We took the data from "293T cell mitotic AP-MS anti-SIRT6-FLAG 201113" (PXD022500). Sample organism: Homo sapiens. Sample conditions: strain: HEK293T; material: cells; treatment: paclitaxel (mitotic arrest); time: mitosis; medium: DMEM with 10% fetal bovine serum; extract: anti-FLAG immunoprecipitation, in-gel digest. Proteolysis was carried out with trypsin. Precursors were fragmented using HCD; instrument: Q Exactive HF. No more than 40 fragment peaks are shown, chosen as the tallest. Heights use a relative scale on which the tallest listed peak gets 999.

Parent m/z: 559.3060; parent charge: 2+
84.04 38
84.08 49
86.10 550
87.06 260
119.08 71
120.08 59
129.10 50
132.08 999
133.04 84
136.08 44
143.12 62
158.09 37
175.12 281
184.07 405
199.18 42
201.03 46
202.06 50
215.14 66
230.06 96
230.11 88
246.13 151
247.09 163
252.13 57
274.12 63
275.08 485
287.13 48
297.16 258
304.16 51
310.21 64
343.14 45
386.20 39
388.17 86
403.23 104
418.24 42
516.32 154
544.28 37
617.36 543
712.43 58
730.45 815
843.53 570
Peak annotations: 175.12 y1+ +R, 304.16 y2+ +E, 403.23 y3+ +V, 516.32 y4+ +L, 617.36 y5+ +T, 730.45 y6+ +L, 843.53 y7+ +I, 275.08 b2+ +(+57.02)-GC(+57.02), 388.17 b3+ +I, 158.09 y1-NH3+, 287.13 y2-NH3+, 386.20 y3-NH3+, 712.43 y6-H2O+, 87.06 a1+, 247.09 a2+, 215.14 int(LT), 246.13 int(C(+57.02)I-CO), 274.12 int(C(+57.02)I), 84.04 imm. E-H2O, 86.10 imm. L/I, 133.04 imm. C(cam)
Candidate: (+57.02)-GC(+57.02)ILTLVER
Estimated confidence: 85%
Close rivals: something unlisted (15%)
Modifications: carbamidomethylation on the N-terminus and carbamidomethylation on C2; Molecular formula: C47H84N14O15S; Mass error: +1.2 ppm; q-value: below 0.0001